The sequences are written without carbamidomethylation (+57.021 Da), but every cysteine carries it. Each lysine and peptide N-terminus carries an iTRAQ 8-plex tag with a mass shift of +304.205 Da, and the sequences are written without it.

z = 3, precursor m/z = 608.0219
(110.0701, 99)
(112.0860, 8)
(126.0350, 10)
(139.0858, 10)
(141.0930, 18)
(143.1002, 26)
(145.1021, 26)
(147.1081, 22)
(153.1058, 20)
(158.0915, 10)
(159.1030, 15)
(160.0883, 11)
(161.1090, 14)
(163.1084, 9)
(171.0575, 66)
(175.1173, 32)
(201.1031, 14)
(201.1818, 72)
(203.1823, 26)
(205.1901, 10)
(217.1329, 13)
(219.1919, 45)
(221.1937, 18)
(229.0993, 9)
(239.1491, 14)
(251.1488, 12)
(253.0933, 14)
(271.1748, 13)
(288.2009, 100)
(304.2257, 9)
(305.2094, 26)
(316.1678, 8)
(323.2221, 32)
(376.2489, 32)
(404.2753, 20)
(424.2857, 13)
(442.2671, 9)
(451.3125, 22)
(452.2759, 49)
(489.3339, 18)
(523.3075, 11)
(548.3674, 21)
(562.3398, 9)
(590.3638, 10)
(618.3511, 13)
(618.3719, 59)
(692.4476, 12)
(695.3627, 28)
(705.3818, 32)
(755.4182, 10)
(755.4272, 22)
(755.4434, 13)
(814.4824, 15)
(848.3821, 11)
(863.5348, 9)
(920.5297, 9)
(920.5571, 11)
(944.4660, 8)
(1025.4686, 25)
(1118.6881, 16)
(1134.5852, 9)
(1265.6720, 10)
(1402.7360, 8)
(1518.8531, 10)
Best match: ALEHFPMLQK
Certainty: 99%
Modifications: only the fixed ones | Intensity explained: 25% | Cleavages seen: 7 of 9 | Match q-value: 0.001 | Protein's organism: Mus musculus | Order not shown by the fragments: P6-M7, L8-Q9
Peak labels:
ion	m/z
Imm-H	110.0701
whole tag	305.2094
b1	376.2489
y1	451.3125
y5-NH3++	452.2759
b2	489.3339
y2-NH3	562.3398
b3	618.3719
y3	692.4476
b4	755.4434
y5	920.5571

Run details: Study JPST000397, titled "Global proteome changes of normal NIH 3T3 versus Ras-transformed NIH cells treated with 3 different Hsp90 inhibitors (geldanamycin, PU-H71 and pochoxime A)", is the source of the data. The sample comes from Mus musculus. Experimental condition: material: cultured fibroblast cells; time: 24 h treatment; medium: DMEM with 10% fetal bovine serum; mixed in run: normal NIH-3T3 and Ras-transformed NIH-3T3 cells treated with vehicle (DMSO), geldanamycin, PU-H71 or pochoxime A. The digest was prepared with trypsin. Recorded on TripleTOF 5600.